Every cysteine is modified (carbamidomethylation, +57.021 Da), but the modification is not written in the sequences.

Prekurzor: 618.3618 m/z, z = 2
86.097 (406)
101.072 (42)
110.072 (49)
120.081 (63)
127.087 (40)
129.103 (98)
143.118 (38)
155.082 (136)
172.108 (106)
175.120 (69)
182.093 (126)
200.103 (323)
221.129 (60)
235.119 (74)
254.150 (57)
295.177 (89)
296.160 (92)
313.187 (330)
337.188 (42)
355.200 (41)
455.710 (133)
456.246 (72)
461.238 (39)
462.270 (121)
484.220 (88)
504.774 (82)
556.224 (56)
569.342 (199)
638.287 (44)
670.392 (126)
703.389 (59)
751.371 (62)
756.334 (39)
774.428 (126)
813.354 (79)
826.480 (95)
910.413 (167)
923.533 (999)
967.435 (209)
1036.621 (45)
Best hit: QAIPGVTPPVSR(+14.02) - very weak, 25%; alternatively none of these - moderate, 75%
Neutral mass: 1234.709 Da
Peaks accounted for:
86.097 (406) <imm. L/I>
101.072 (42) <a1>
110.072 (49) <unknown>
120.081 (63) <unknown>
127.087 (40) <PG-CO internal>
129.103 (98) <unknown>
143.118 (38) <unknown>
155.082 (136) <PG internal>
172.108 (106) <a2>
175.120 (69) <unknown>
182.093 (126) <b2-H2O>
200.103 (323) <b2>
221.129 (60) <unknown>
235.119 (74) <unknown>
254.150 (57) <PGV internal>
295.177 (89) <b3-H2O>
296.160 (92) <b3-NH3>
313.187 (330) <b3>
337.188 (42) <unknown>
355.200 (41) <PGVT internal>
455.710 (133) <unknown>
456.246 (72) <unknown>
461.238 (39) <unknown>
462.270 (121) <y9++>
484.220 (88) <unknown>
504.774 (82) <unknown>
556.224 (56) <unknown>
569.342 (199) <y5>
638.287 (44) <unknown>
670.392 (126) <y6>
703.389 (59) <unknown>
751.371 (62) <unknown>
756.334 (39) <unknown>
774.428 (126) <unknown>
813.354 (79) <unknown>
826.480 (95) <y8>
910.413 (167) <unknown>
923.533 (999) <y9>
967.435 (209) <unknown>
1036.621 (45) <y10>

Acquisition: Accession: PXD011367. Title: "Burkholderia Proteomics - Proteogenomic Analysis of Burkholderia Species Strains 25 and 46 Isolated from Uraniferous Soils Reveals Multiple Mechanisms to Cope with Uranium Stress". Sample from Burkholderia sp. H5.7(2011). Sample details: strain: SRS-46; genome: SAMN08567954; material: cells; treatment: untreated (no uranium); dose: 0 µM uranium; time: 1 day; medium: 4 M medium with 0.04% yeast extract. enzyme=trypsin. Mass spectrometer used: Q Exactive.